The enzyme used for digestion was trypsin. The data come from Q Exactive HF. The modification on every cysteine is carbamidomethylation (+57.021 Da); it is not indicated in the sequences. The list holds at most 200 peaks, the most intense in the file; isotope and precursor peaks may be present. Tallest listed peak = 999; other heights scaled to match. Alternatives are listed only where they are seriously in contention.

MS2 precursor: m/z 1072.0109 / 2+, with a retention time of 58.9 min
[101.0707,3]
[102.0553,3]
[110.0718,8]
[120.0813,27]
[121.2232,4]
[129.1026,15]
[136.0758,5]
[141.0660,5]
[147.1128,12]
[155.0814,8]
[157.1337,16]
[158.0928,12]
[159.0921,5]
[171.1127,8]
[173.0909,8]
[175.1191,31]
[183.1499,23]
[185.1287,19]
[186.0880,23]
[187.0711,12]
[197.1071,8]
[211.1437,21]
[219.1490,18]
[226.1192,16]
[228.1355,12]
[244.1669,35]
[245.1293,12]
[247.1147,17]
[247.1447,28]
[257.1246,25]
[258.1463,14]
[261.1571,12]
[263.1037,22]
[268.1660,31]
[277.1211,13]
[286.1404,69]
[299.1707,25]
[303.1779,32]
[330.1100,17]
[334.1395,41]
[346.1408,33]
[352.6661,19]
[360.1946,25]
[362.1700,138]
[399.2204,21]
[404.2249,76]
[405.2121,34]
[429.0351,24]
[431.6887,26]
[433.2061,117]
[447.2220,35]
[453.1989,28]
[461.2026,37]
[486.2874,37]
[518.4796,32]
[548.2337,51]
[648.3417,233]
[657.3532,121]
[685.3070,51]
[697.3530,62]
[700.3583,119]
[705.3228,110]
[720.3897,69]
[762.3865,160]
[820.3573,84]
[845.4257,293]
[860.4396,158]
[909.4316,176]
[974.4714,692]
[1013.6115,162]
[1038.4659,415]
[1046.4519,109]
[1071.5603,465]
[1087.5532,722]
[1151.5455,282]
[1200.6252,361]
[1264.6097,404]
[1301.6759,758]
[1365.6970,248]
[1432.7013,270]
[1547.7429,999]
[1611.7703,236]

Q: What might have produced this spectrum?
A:
- VFDAVDMTLLEM[Oxidation]NPFTQR (almost certain, 99%)

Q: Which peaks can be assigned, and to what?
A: immonium Q = 101.0707, immonium E = 102.0553, immonium F = 120.0813, y_1-NH3 = 158.0928, int AV = 171.1127, y_1 = 175.1191, int DA = 187.0711, a_2 = 219.1490, int PF = 245.1293, b_2 = 247.1447, int FD = 263.1037, int DAV = 286.1404, y_2 = 303.1779, int FDA = 334.1395, int VDM = 346.1408, b_3 = 362.1700, y_3 = 404.2249, a_4 = 405.2121, b_4 = 433.2061, int DMTL = 461.2026, y_5 = 648.3417, y_6 = 762.3865, y_7-CH4SO = 845.4257, y_7 = 909.4316, b_9-H2O = 974.4714, y_8 = 1038.4659, b_10-H2O = 1087.5532, y_9 = 1151.5455, y_10 = 1264.6097, y_11-CH4SO = 1301.6759, y_11 = 1365.6970, y_13-CH4SO = 1547.7429, y_13 = 1611.7703

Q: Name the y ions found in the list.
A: y1, y2, y3, y5, y6, y7, y8, y9, y10, y11 and y13.

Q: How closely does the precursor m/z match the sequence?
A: With a calculated m/z of 1072.0136, the error comes to -2.5 ppm.

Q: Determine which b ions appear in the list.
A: b2, b3 and b4.